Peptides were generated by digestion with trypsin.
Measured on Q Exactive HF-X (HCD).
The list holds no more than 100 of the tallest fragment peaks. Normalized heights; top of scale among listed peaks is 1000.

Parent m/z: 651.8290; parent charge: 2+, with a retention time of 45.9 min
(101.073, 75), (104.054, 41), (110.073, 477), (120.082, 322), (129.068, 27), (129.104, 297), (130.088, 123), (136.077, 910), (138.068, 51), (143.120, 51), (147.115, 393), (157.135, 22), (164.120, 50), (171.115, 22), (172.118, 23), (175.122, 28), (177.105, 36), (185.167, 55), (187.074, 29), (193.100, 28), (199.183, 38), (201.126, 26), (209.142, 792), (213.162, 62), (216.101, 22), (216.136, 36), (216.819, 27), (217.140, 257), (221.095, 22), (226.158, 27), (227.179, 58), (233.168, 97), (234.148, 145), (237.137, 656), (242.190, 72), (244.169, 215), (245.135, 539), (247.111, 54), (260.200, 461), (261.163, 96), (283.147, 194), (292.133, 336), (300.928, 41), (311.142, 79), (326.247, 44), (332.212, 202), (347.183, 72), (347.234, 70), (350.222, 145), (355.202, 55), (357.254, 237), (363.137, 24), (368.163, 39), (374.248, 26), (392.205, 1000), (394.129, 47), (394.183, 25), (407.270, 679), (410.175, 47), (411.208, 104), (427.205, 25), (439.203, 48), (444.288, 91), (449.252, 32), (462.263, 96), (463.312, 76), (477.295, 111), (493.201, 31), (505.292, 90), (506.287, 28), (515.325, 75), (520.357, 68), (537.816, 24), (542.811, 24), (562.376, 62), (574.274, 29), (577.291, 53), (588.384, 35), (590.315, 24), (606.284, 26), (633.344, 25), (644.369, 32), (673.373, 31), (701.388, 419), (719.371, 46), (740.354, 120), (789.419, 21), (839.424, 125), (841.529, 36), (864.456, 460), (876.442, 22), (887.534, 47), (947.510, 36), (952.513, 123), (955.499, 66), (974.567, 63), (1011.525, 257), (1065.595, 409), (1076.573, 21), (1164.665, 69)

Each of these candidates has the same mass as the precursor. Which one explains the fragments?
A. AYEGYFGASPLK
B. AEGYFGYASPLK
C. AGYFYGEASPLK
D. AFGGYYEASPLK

C. Totals of matched b and y ions: 5 for A, 5 for B, 12 for C and 6 for D.

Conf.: 0.99
Marked peaks: a2 101.073; immonium F 120.082; b2 129.068; y1-H2O 129.104; y1-NH3 130.088; immonium Y 136.077; y1 147.115; y2-H2O 242.190; y2 260.200; b3 292.133; y3 357.254; internal GYF 368.163; a4 411.208; b4 439.203; y4 444.288; y5 515.325; y6 644.369; y7 701.388; y8 864.456; y9 1011.525
Looks chimeric with: HVLIVYDDLSK, 2+, precursor 651.37. Ions: y2 234.148; b2 237.137; y3 347.234; b3 350.222; y4 462.263; b5 562.376; y5 577.291; y6 740.354; y7 839.424; y8 952.513; b8 955.499; y9 1065.595; y10 1164.665